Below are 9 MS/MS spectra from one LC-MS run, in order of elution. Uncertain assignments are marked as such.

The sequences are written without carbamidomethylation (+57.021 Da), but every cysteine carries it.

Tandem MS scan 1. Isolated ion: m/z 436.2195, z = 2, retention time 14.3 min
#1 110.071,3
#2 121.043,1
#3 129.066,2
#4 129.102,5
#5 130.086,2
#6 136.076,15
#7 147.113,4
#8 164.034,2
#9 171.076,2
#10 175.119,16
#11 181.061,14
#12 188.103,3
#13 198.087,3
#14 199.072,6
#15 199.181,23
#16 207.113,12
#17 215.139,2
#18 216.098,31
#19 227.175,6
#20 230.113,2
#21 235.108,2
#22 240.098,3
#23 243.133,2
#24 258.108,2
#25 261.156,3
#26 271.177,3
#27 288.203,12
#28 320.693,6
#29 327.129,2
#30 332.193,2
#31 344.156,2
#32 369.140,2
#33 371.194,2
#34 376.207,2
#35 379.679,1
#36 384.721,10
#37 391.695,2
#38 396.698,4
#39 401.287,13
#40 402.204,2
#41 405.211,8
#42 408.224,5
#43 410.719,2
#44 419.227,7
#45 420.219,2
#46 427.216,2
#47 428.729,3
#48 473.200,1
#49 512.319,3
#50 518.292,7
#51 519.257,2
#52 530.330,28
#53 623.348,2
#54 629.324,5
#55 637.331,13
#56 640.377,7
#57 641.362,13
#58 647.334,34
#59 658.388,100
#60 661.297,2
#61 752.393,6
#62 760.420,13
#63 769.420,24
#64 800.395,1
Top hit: AYTQFGGK [medium, 80%]; else something else [very low, 20%]
Fragment ions: 136.076 is Y immonium; 637.331 is y6; 207.113 is a2; 129.102 is y1-18; 408.224 is y4; 147.113 is y1; 261.156 is y3; 235.108 is b2; 427.216 is parent-18^2; 130.086 is y1-17; 519.257 is y5-17; 391.695 is y7-18^2; 800.395 is y7

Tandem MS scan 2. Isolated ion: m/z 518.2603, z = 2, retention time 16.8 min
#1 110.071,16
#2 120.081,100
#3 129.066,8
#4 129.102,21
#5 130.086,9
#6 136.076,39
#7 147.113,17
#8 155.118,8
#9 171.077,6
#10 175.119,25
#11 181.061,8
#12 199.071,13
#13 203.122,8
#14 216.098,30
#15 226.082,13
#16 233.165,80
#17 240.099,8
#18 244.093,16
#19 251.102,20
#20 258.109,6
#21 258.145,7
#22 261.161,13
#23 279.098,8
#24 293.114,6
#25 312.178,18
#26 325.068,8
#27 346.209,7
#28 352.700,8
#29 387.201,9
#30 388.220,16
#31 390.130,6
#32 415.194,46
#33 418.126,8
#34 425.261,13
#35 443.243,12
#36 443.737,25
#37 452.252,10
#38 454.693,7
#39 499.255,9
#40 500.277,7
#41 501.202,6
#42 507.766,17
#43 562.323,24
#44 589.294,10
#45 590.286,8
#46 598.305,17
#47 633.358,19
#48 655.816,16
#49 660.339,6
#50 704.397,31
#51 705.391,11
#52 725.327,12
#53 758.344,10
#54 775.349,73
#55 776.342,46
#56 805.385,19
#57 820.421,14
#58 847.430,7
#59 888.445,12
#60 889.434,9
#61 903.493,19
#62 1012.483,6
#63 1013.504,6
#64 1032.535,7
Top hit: FLN(deam)AENAQK [fairly high, 85%]; else FLNAEN(deam)AQK [very low, 5%]
Same sequence; the site is what is uncertain.
Chemical formula: C45H70N12O16
Bond coverage: 6 of 8
Residues whose order the peaks leave open: E5-N6, A7-Q8
Fragment ions, assuming the first: 120.081 is F immonium; 233.165 is a2; 129.102 is y1-18; 147.113 is y1; 261.161 is b2; 888.445 is y8; 589.294 is y5; 130.086 is y1-17; 258.145 is y2-17; 346.209 is y3; 660.339 is y6

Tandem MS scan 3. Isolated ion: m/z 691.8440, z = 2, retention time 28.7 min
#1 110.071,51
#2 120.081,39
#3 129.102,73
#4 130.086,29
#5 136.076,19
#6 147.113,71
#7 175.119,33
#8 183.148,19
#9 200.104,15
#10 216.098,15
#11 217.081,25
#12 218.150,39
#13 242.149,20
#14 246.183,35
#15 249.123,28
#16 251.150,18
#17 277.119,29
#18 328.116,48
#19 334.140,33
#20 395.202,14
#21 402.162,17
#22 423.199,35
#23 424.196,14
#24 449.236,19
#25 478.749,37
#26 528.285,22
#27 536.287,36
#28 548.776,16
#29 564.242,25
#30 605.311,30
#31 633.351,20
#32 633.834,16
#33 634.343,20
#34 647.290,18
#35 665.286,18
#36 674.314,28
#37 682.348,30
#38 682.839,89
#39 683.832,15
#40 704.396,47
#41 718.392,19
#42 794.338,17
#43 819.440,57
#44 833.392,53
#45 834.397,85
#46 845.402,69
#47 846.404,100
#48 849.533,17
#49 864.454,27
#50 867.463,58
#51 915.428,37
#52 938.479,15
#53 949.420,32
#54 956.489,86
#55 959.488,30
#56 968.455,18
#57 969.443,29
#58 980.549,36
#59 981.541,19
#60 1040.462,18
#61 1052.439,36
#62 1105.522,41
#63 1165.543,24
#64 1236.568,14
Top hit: (+26)-EGDVHTLGCGIAK [fairly high, 85%]; else something else [very low, 15%]
Bond coverage: 8 of 12
Residues whose order the peaks leave open: E1-D3, G8-G10
Fragment ions: 682.839 is parent-18^2; 956.489 is y9; 129.102 is y1-18; 147.113 is y1; 819.440 is y8; 110.071 is H immonium; 328.116 is b3; 218.150 is y2; 478.749 is y9^2; 1052.439 is b10; 605.311 is y6; 130.086 is y1-17; 564.242 is b5; 1165.543 is b11; 528.285 is y10^2; 242.149 is int GIA; 718.392 is y7; 647.290 is b6-18; 665.286 is b6; 938.479 is y9-18; 1236.568 is b12

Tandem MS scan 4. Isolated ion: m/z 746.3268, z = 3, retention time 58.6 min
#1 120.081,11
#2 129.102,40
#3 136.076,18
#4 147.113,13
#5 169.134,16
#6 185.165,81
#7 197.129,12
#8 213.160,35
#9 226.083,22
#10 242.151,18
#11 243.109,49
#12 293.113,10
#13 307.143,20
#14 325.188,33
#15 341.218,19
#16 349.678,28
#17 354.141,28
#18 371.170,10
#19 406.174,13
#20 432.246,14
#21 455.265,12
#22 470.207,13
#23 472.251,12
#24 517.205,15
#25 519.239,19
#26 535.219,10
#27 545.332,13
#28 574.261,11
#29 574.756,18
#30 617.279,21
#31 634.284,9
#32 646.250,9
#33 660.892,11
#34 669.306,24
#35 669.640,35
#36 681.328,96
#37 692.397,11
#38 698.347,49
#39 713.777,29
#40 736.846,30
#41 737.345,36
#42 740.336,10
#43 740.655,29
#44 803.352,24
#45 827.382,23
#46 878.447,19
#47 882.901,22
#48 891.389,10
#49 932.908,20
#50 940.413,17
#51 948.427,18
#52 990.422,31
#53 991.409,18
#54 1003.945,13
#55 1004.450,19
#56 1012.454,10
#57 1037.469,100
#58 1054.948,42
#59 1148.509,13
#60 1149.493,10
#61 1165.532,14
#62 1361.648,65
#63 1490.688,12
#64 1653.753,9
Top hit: KEDGTFYEFGDDIPEAPER and a sodium ion in place of a proton (+21.982 Da), position not fixed by the fragments [low, 40%]; else something else [low, 60%]
Fragment ions: 681.328 is y6-17; 698.347 is y6; 1054.948 is y18^2; 990.422 is y17^2; 713.777 is b12^2; 740.655 is parent-17^3; 349.678 is y6^2; 932.908 is y16^2; 136.076 is Y immonium; 472.251 is y4; 120.081 is F immonium; 634.284 is y11^2

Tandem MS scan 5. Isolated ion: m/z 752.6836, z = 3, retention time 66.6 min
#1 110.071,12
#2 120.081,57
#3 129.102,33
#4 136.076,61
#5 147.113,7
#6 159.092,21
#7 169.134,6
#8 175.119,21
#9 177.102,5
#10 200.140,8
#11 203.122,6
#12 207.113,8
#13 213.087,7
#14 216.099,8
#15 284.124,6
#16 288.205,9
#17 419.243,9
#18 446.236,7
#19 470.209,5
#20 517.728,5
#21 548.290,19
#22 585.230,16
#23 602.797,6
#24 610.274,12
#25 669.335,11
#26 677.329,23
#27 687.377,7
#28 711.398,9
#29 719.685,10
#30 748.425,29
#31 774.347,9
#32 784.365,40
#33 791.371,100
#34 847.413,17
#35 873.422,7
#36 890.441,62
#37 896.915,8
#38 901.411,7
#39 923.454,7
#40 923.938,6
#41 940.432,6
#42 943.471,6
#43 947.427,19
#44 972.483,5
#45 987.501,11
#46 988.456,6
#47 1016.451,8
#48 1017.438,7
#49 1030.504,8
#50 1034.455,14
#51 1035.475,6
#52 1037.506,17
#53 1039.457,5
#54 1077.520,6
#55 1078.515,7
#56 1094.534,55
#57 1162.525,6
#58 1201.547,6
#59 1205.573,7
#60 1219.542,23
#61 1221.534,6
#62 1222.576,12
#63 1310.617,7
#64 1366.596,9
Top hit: KAPDAWDYSQGFVNEEMIR [high, 99%]
Chemical formula: C100H146N26O32S
Bond coverage: 14 of 18
Residues whose order the peaks leave open: K1-A2, P3-W6
Fragment ions: 791.371 is y6; 890.441 is y7; 136.076 is Y immonium; 120.081 is F immonium; 1094.534 is y9; 784.365 is b7; 1219.542 is b11; 677.329 is y5; 175.119 is y1; 159.092 is W immonium; 947.427 is b8; 548.290 is y4; 1037.506 is y8; 585.230 is int PDAWD; 1034.455 is b9; 610.274 is b11^2; 1222.576 is y10; 669.335 is b6; 288.205 is y2; 1366.596 is b12; 419.243 is y3; 774.347 is y6-17; 1016.451 is b9-18; 216.099 is int SQ; 200.140 is b2; 213.087 is int PD; 1078.515 is y9-17 isotope; 1205.573 is y10-17; 1017.438 is b9-17; 873.422 is y7-17; 1077.520 is y9-17; 284.124 is int APD; 1162.525 is b10; 1201.547 is b11-18; 602.797 is y10-18^2; 517.728 is b9^2

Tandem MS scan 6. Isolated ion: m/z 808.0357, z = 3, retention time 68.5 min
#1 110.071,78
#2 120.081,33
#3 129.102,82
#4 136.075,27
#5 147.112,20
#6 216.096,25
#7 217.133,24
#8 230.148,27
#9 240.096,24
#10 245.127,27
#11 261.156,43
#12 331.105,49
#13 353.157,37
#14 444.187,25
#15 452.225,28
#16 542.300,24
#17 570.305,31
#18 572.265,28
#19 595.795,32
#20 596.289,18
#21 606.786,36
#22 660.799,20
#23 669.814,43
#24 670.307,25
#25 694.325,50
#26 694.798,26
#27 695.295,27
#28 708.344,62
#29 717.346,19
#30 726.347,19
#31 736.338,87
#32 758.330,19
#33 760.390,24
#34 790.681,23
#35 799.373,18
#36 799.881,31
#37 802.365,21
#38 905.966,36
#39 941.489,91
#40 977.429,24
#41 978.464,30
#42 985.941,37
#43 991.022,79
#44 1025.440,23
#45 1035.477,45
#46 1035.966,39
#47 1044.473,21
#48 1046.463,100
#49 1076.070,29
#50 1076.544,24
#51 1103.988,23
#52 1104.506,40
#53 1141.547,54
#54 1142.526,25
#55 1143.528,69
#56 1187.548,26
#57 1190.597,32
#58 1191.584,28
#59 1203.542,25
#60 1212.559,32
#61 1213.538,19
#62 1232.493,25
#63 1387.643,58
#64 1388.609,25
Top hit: SQHVQVEEGSEPDAFWEALGGK with a sodium ion in place of a proton (+21.982 Da); the site is not settled [low, 40%]; else something else [low, 60%]
Fragment ions: 736.338 is y20^3; 129.102 is y1-18; 110.071 is H immonium; 1035.477 is y19^2; 261.156 is y3; 985.941 is y18^2; 353.157 is b3; 120.081 is F immonium; 1190.597 is y11; 595.795 is y11^2; 452.225 is b4; 216.096 is b2; 1232.493 is b11; 760.390 is y7; 977.429 is b9-17; 1103.988 is y20^2; 802.365 is parent-17^3; 147.112 is y1; 758.330 is b14^2

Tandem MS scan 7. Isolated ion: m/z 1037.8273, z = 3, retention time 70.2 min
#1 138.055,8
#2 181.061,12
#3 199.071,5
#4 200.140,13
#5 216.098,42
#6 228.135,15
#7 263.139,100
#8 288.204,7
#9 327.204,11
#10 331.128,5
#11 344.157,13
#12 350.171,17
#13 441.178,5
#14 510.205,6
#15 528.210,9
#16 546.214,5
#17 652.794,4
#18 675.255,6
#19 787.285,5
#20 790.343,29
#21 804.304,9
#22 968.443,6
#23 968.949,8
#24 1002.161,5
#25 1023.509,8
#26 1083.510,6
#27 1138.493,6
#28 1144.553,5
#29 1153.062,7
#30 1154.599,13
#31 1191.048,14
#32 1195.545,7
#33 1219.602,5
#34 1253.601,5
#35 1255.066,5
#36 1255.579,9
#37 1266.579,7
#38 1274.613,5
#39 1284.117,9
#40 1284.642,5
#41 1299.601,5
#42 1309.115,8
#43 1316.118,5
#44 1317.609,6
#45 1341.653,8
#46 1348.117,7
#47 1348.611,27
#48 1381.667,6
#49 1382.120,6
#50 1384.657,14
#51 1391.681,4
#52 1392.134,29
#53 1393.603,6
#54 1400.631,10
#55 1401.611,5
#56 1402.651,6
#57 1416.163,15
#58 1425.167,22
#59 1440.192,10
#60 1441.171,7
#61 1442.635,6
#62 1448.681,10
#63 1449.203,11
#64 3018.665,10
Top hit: SQQSDEEPVAASQLLKPHTTSSPPDMSPF [fairly high, 90%]
Chemical formula: C133H207N35O49S
Bond coverage: 10 of 28
Residues whose order the peaks leave open: S1-Q2, S4-D5, P8-K16, P17-S22, P23-D25, P28-F29
Fragment ions: 263.139 is y2; 216.098 is b2; 790.343 is y7; 1425.167 is b27^2; 350.171 is y3; 1416.163 is b27-18^2; 1384.657 is y26^2; 344.157 is b3; 1154.599 is y22^2; 1400.631 is y13; 1448.681 is y27^2; 1440.192 is y27-17^2; 804.304 is b7; 528.210 is b5-18; 1153.062 is b22-17^2; 1381.667 is b26^2; 675.255 is b6; 1316.118 is b25^2; 199.071 is b2-17; 546.214 is b5; 1274.613 is y24-18^2; 787.285 is b7-17; 441.178 is int PPDM

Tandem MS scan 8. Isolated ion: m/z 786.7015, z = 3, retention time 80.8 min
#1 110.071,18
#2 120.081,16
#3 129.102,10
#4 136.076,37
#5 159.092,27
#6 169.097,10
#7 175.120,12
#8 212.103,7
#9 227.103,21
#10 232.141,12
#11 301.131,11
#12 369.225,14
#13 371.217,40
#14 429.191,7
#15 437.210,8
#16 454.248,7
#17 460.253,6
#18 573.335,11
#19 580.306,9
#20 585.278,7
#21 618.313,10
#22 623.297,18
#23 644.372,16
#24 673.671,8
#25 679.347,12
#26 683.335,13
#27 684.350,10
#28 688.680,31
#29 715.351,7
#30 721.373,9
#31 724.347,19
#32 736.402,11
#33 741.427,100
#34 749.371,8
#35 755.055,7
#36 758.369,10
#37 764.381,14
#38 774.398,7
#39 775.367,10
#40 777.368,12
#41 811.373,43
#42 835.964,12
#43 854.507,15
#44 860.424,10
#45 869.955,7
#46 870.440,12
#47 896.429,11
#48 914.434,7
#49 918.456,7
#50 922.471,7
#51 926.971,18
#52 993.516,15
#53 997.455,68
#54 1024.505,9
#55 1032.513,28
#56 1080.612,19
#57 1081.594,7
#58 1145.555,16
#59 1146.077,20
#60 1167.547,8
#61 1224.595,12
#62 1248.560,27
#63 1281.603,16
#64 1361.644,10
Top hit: YHQVGVETYGGGIWSTWFDR [high, 99%]
Chemical formula: C110H148N28O31
Bond coverage: 15 of 19
Residues whose order the peaks leave open: Y1-H2, V4-G5, E7-T8, F18-D19
Fragment ions: 997.455 is y7; 811.373 is y6; 136.076 is Y immonium; 1248.560 is b12; 159.092 is W immonium; 724.347 is y5; 110.071 is H immonium; 623.297 is y4; 120.081 is F immonium; 1281.603 is y11; 175.120 is y1; 1224.595 is y10; 896.429 is b8-18; 301.131 is b2; 684.350 is b6; 1361.644 is b13; 1167.547 is y9; 437.210 is y3; 585.278 is b5; 914.434 is b8; 429.191 is b3

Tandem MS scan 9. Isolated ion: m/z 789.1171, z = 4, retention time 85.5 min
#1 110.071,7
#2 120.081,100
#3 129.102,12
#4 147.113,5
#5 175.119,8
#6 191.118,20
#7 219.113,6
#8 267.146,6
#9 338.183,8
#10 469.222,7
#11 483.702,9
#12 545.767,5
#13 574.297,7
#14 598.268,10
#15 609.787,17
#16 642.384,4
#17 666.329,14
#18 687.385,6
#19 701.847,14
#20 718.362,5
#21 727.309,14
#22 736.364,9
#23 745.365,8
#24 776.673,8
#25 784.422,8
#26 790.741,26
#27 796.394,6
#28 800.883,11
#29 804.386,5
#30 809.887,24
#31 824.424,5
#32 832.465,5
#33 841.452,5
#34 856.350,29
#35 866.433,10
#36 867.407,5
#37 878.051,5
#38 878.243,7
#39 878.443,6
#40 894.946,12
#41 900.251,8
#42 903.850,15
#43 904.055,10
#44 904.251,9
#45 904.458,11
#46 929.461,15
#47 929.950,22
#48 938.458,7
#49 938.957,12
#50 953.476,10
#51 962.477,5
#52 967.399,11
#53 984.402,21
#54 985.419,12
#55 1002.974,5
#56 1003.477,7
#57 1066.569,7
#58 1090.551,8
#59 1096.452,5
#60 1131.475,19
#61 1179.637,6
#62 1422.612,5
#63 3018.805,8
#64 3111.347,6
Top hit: PFGHDHLSAQQLASELGSFFQEEEMYR [high, 99%]
Chemical formula: C140H201N37O45S
Bond coverage: 19 of 26
Residues whose order the peaks leave open: P1-D5, H6-L7, S8-Q10
Fragment ions: 120.081 is F immonium; 856.350 is y6; 809.887 is b15^2; 929.950 is b18-17^2; 984.402 is y7; 1131.475 is y8; 609.787 is b11^2; 929.461 is b18-18^2; 666.329 is b12^2; 701.847 is b13^2; 727.309 is y5; 894.946 is b17^2; 938.957 is b18^2 isotope; 967.399 is y7-17; 800.883 is b15-18^2; 866.433 is b16^2; 598.268 is y4; 736.364 is b14-18^2; 483.702 is y7-18^2; 338.183 is y2; 175.119 is y1; 745.365 is b14^2; 469.222 is y3; 938.458 is b18^2; 1003.477 is b19-17^2; 110.071 is H immonium; 1422.612 is y11; 545.767 is b10^2; 804.386 is b7; 867.407 is y22^3; 1002.974 is b19-18^2

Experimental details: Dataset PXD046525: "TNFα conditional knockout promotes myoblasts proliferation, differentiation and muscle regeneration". The sample was sourced from Mus musculus. Recorded for this sample: material: primary myoblasts; genotype: floxed control (Tnf flox); time: 2 days differentiation; extract: cytoplasmic protein fraction. The protein sample was treated with trypsin for digestion. Measured on Orbitrap Exploris 480 (HCD).